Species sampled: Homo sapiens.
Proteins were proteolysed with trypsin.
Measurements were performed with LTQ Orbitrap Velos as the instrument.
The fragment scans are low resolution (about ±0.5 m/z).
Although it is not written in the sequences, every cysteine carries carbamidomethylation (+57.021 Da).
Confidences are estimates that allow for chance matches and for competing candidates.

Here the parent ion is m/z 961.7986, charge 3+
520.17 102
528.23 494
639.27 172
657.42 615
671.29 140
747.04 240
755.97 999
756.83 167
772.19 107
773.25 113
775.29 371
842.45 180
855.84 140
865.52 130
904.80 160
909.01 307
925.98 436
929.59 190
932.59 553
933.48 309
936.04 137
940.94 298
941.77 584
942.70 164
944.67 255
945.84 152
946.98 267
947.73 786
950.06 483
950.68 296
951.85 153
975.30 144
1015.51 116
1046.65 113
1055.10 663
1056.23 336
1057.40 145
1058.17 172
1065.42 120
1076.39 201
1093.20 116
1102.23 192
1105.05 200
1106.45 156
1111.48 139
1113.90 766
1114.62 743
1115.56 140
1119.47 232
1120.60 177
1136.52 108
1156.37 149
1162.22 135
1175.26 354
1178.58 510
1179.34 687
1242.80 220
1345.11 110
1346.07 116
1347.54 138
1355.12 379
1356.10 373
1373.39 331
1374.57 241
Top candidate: SLCREEAETPAEATGKPQRDEAGPQR, probability 99%
Mods: only the fixed ones
Calculated monoisotopic mass: 2882.3577 Da
Mass error: +5.6 ppm
Explained intensity: 40%
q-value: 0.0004
Species: Homo sapiens
Residues the ladder does not order: S1-E5, A7-E8, A11-E12, A13-T14, G15-R19, A22-G23, P24-Q25
Matched peaks:
528.23	y5
639.27	y6-H2O
657.42	y6
755.97	y14++
772.19	y7
773.25	b14++
775.29	b6
855.84	y16++
904.80	y17++
975.30	b8
1055.10	y20++
1076.39	b9
1105.05	b20-H2O++
1113.90	b20++
1119.47	y21++
1136.52	y10-NH3
1156.37	b10-NH3
1178.58	b21++
1242.80	b23++
1355.12	b25++
1373.39	b12
1374.57	b12 isotope